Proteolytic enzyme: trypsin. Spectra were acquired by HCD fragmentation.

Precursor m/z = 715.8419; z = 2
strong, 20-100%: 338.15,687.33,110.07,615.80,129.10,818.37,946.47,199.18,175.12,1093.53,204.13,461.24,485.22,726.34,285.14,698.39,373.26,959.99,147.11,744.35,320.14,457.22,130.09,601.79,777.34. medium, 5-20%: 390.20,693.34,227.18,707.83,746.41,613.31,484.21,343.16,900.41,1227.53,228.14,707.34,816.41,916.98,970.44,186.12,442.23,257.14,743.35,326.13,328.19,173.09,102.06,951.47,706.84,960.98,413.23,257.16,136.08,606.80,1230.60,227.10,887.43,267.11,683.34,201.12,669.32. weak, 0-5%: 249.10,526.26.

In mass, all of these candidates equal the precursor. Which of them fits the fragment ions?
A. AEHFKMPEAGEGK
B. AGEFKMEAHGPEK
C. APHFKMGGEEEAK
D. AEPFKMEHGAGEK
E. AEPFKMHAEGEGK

A fits best. Counting the matched b and y ions gives 15 for A, 1 for B, 1 for C, 5 for D and 6 for E.

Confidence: firm
Peak assignments: 147.11 (y1 +K); 204.13 (y2 +G); 390.20 (y4 +GE); 461.24 (y5 +A); 687.33 (y7 +PE); 818.37 (y8 +M); 946.47 (y9 +K); 1093.53 (y10 +F); 1230.60 (y11 +H); 615.80 (y11++); 338.15 (b3 +AEH); 485.22 (b4 +F); 613.31 (b5 +K); 744.35 (b6 +M); 970.44 (b8 +PE); 129.10 (y1-H2O); 130.09 (y1-NH3); 186.12 (y2-H2O); 669.32 (y7-H2O); 606.80 (y11-H2O++); 320.14 (b3-H2O); 726.34 (b6-H2O); 173.09 (a2); 457.22 (a4); 706.84 (precursor-H2O++); 227.10 (internal-PE); 249.10 (internal-EH-H2O); 257.14 (internal-HF-CO); 267.11 (internal-EH); 285.14 (internal-HF); 413.23 (internal-HFK); 484.21 (internal-PEAGE); 102.06 (E immonium); 110.07 (H immonium); 707.34 (precursor-H2O++ M+1)